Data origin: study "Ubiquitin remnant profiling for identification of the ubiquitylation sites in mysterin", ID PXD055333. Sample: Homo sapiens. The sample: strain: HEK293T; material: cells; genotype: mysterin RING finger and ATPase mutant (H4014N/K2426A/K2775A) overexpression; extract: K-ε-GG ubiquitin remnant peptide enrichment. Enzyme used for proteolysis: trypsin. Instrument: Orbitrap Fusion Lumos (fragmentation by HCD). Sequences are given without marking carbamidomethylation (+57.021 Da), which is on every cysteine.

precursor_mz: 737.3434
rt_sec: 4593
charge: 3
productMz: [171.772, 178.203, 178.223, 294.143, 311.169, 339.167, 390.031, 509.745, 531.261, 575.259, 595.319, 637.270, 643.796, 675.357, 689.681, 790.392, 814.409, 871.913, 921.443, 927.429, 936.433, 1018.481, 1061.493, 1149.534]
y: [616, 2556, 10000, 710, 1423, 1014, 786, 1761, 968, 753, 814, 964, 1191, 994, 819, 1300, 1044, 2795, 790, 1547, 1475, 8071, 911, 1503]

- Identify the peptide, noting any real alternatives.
  (pyro)-QNIEDK(gg)VHMPMDCINIR
ID confidence: 99%

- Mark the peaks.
  311.17 is a3; 339.17 is b3; 509.75 is y8 2+; 531.26 is b8 2+; 575.26 is y9 2+; 643.80 is y10 2+; 675.36 is y5; 790.39 is y6; 814.41 is y12 2+; 871.91 is y13 2+; 921.44 is y7; 927.43 is y14-H2O 2+; 936.43 is y14 2+; 1018.48 is y8; 1061.49 is b8; 1149.53 is y9

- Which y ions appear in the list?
  y5, y6, y7, y8, y9, y10, y12, y13 and y14.